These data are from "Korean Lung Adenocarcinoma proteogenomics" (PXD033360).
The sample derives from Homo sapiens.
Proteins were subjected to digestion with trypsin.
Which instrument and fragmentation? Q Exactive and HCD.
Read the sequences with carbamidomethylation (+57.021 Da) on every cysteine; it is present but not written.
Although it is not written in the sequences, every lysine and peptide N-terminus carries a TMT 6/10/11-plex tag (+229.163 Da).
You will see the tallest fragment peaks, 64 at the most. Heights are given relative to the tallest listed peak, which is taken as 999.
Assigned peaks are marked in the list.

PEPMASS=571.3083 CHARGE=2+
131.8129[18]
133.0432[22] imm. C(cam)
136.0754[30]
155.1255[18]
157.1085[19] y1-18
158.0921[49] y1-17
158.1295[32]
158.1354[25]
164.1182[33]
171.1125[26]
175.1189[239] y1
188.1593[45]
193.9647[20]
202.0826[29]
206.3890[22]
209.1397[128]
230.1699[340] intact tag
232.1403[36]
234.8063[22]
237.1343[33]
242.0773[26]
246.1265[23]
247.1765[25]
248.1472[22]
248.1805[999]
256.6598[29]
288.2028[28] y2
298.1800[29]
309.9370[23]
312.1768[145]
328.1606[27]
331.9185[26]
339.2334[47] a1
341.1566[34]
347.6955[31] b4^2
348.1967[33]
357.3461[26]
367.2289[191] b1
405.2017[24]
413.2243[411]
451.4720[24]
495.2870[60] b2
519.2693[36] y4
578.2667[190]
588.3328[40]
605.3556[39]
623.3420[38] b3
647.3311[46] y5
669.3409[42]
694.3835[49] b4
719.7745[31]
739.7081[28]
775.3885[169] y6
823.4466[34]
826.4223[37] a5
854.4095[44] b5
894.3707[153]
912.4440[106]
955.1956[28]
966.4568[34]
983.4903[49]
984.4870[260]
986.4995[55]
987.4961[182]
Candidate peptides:
* HQQACLR (confident)
PTMs: only the fixed ones | Elemental formula: C44[13C]4H81N16[15N]O13S | Monoisotopic mass: 1140.6025 Da | Bonds covered: 6 of 6 | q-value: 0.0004 | From protein: Pleckstrin homology domain-containing family A member 5 (PLEKHA5, Q9HAU0) | Position in protein: 912-918